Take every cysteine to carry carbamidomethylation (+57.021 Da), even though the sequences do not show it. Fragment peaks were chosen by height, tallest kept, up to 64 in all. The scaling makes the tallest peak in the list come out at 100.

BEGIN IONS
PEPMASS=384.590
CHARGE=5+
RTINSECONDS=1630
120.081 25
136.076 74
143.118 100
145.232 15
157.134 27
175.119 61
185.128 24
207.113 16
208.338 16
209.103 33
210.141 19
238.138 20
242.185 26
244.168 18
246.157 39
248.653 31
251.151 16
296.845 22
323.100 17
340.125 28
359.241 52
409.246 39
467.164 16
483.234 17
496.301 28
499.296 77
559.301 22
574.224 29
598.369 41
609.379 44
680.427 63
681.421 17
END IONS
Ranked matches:
#1 VSDHYAENDAHALHLAR, 0.99
Modified residues: none
Calculated monoisotopic mass: 1917.9082 Da
Backbone bonds with an ion: 9 of 16
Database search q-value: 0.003
Termini: one end was not made by the enzyme
Residues the ladder does not order: V1-E7, N8-D9
Peak assignments: 175.119 is y1+, 246.157 is y2+, 359.241 is y3+, 496.301 is y4+, 248.653 is y4++, 609.379 is y5+, 680.427 is y6+, 409.246 is y7++, 296.845 is y8+++, 559.301 is y10++, 157.134 is int. AL-CO, 185.128 is int. AL, 209.103 is int. AH, 251.151 is int. LH, 340.125 is int. SDH, 136.076 is Imm-Y

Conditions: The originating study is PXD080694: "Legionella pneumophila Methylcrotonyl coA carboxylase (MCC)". Species in the dataset: Legionella pneumophila subsp. pneumophila and Legionella pneumophila subsp. pneumophila str. Philadelphia 1. The sample: strain: Philadelphia 1 (ATCC 33152); extract: StrepXT affinity purification, SDS-PAGE gel band. Cleavage enzyme: trypsin. The instrument used was Orbitrap Exploris 240.